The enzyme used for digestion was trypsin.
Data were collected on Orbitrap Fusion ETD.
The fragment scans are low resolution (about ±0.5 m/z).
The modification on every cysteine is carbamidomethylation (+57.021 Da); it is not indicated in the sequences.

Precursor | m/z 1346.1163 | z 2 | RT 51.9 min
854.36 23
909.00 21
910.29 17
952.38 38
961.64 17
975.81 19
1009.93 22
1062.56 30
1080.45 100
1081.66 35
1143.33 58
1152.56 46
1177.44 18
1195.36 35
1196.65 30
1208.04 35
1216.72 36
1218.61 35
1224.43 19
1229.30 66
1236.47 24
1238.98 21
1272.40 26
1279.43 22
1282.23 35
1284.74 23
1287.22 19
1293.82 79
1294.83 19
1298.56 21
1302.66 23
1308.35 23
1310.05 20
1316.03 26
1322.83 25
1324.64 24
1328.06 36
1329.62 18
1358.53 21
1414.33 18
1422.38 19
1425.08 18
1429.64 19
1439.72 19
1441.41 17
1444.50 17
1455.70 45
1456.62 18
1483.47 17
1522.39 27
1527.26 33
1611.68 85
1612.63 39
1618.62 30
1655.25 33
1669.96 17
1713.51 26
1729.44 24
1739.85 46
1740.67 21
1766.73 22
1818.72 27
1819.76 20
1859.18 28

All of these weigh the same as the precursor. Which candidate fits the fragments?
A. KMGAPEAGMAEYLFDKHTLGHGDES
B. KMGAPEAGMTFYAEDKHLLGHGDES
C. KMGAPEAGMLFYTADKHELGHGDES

A, KMGAPEAGMAEYLFDKHTLGHGDES. Tally of matched b and y ions: 17 for A, 11 for B and 10 for C.

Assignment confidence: 0.99
Annotation:
mz,ion
952.38,y(9)
1080.45,y(10)
1152.56,y(21)²⁺
1177.44,y(11)-H2O
1195.36,y(11)
1216.72,y(23)²⁺
1229.30,b(23)²⁺
1236.47,b(12)
1282.23,y(24)²⁺
1293.82,b(24)²⁺
1324.64,y(12)-H2O
1455.70,y(13)
1456.62,y(13) 13C
1611.68,b(15)
1612.63,b(15) 13C
1618.62,y(14)
1739.85,b(16)
1740.67,b(16) 13C
1818.72,y(16)
1819.76,y(16) 13C